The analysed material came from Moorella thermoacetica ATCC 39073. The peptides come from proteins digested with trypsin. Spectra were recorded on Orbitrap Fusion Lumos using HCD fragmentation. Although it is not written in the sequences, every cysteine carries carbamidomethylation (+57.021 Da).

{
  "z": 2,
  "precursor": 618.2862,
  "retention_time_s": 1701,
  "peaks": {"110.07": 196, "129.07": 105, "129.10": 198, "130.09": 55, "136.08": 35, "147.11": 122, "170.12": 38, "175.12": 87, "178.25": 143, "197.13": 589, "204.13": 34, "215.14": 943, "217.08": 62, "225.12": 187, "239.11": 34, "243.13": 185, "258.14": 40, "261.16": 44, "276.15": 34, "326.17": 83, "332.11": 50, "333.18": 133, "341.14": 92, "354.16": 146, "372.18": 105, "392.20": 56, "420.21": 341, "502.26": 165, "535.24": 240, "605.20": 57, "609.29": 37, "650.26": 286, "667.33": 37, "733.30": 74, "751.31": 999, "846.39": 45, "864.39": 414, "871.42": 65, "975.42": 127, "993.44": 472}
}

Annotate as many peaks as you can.
147.11 is y(1); 276.15 is y(2); 333.18 is y(3); 420.21 is y(4); 535.24 is y(5); 650.26 is y(6); 751.31 is y(7); 864.39 is y(8); 993.44 is y(9); 243.13 is b(2); 372.18 is b(3); 129.10 is y(1)-18; 130.09 is y(1)-17; 258.14 is y(2)-18; 733.30 is y(7)-18; 846.39 is y(8)-18; 975.42 is y(9)-18; 225.12 is b(2)-18; 354.16 is b(3)-18; 215.14 is a(2); 217.08 is int. TD; 332.11 is int. TDD

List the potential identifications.
EIEITDDSGEK (almost certain, 99%)